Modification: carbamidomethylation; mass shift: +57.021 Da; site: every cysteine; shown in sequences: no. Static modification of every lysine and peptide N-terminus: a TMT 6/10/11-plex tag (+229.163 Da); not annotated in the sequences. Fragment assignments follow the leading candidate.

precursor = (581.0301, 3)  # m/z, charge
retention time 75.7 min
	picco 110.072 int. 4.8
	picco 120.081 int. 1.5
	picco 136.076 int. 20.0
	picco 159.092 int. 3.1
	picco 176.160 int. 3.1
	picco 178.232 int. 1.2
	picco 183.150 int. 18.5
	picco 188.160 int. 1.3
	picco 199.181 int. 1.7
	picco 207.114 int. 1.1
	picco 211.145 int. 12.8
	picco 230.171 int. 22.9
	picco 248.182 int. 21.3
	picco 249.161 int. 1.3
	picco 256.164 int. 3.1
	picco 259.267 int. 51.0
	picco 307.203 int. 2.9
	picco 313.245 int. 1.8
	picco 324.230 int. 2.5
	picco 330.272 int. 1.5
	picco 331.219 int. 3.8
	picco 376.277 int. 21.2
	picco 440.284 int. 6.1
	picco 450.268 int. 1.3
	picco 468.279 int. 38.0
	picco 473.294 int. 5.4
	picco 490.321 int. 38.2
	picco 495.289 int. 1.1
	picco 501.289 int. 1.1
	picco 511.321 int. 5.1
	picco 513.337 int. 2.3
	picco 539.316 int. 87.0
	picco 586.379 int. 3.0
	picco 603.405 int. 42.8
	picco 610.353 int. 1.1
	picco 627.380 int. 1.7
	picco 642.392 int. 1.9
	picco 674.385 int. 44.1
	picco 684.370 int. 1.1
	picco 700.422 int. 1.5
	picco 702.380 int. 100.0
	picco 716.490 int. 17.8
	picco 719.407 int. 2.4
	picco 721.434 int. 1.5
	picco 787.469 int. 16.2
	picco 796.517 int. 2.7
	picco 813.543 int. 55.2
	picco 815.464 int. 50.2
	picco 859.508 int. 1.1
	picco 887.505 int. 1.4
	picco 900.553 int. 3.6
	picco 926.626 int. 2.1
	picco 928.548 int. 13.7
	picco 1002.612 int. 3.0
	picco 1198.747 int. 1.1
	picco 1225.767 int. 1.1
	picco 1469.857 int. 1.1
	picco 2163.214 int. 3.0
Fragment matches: y1 +K (376.28), y2 +N (490.32), y3 +L (603.41), y4 +L (716.49), y5 +P (813.54), y6 +L (926.63), b1 +T (331.22), b2 +H (468.28), b3 +A (539.32), b4 +Y (702.38), b5 +L (815.46), b6 +L (928.55), y2-NH3 (473.29), y3-NH3 (586.38), y5-NH3 (796.52), b2-H2O (450.27), b4-H2O (684.37), a2 (440.28), a3 (511.32), a4 (674.39), a5 (787.47), a6 (900.55), internal LP-CO (183.15), internal LP (211.15), internal LLP (324.23), Imm-H (110.07), Imm-Y (136.08), whole tag (230.17)
Peptide call: THAYLLPLLNK
Estimated confidence: 0.99
Other candidates: -
Formula: C77[13C]8H139N17[15N]2O19; Calculated mass: 1740.0704 Da; Share of listed intensity explained: 84%; Bonds covered: 10 of 10; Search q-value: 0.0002; From protein: DEAD-box ATP-dependent RNA helicase CshB (cshB, P54475); Position in protein: 55-65; Neutral mass: 1740.068 Da; Residues whose order the peaks leave open: none

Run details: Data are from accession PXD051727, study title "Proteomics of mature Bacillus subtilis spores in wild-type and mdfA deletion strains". Sample source (organism): Bacillus subtilis PY79. Sample conditions: strain: PY79; material: mature spores; extract: high pH reversed-phase peptide fraction; fraction: 8. Protease for the digest: trypsin. Mass spectrometer used: Orbitrap Fusion.